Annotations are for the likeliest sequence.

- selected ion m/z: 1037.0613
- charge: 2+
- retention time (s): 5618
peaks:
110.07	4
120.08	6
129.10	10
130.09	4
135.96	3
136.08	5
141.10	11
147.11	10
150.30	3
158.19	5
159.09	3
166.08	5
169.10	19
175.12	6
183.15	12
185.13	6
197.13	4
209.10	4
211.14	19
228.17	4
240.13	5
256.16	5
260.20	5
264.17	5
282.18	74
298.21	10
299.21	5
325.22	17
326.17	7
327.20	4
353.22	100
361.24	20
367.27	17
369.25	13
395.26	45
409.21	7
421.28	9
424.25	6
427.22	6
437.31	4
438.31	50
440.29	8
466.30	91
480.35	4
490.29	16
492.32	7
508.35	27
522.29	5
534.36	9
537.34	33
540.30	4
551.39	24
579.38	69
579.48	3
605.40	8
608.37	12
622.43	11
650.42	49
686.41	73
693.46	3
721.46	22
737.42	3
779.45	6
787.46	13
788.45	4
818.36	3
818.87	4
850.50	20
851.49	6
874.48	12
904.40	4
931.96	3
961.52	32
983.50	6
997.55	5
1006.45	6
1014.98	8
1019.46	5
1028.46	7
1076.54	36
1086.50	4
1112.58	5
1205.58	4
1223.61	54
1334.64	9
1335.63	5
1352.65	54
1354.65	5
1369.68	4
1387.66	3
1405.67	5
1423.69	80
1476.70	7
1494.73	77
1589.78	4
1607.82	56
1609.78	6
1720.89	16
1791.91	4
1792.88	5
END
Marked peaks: 147.11 y1 +K, 260.20 y2 +I, 361.24 y3 +T, 490.29 y4 +E, 686.41 y6 +PV, 787.46 y7 +T, 874.48 y8 +S, 961.52 y9 +S, 1076.54 y10 +D, 1223.61 y11 +F, 1352.65 y12 +E, 1423.69 y13 +A, 1494.73 y14 +A, 1607.82 y15 +L, 1720.89 y16 +I, 169.10 b2 +AP, 282.18 b3 +L, 353.22 b4 +A, 466.30 b5 +I, 579.38 b6 +L, 650.42 b7 +A, 721.46 b8 +A, 850.50 b9 +E, 129.10 y1-H2O, 130.09 y1-NH3, 1334.64 y12-H2O, 1335.63 y12-NH3, 1476.70 y14-H2O, 264.17 b3-H2O, 141.10 a2, 325.22 a4, 438.31 a5, 551.39 a6, 622.43 a7, 183.15 int(PL-CO), 185.13 int(LA), 197.13 int(PV), 211.14 int(PL), 256.16 int(LAA), 298.21 int(LAI), 326.17 int(PVE), 369.25 int(AILA), 395.26 int(PLAI), 427.22 int(TPVE), 508.35 int(PLAIL), 540.30 int(PVETI), 120.08 Imm-F
Rank 1: APLAILAAEFDSSTPVETIK
Probability: 99%
PTMs: none
Molecular formula: C94H153N21O31
Theoretical neutral mass: 2072.1041 Da
Intensity explained: 81%
Bond coverage: 17 of 19
Neutral mass: 2072.108 Da
Stretches of unproven order: A1-P2, P15-V16

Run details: Species sampled: Marchantia polymorpha. Recorded for this sample: run type: fraction series; material: thallus with rhizoids; pooled conditions: Tak-1, Tak-2, Mpfer-1, Mpmri-1; extract: strong cation exchange fractionation; fraction: SCX fraction 8. Proteins were proteolysed with trypsin. Acquisition details: instrument Q Exactive Plus, fragmentation HCD.